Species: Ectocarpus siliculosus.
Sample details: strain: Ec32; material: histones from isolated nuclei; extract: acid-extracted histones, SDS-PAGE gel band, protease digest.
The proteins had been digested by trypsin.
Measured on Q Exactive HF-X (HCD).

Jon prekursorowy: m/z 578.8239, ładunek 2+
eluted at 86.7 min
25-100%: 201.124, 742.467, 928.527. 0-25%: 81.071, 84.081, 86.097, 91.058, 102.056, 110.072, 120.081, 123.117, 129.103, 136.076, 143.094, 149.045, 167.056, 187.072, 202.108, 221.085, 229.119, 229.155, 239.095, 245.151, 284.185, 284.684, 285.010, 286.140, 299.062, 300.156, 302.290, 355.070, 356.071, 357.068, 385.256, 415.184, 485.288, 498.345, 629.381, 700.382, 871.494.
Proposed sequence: DIGELMLRPL
P(correct): 0.99
Modified residues: none; Calculated mass: 1155.6322 Da; Error: +0.9 ppm; Explained intensity: 61%; Protein match: N/a (Esi_0071_0117, D7G662); Protein positions: 454-463; Protein's organism: Ectocarpus siliculosus; Observed mass: 1155.633 Da
Identified fragments:
- immonium L/I, 86.10
- immonium E, 102.06
- internal GE, 187.07
- a2, 201.12
- b2, 229.12
- y2, 229.16
- b3, 286.14
- internal IGE, 300.16
- y3, 385.26
- b4, 415.18
- y4, 498.35
- y5, 629.38
- y6, 742.47
- y8, 928.53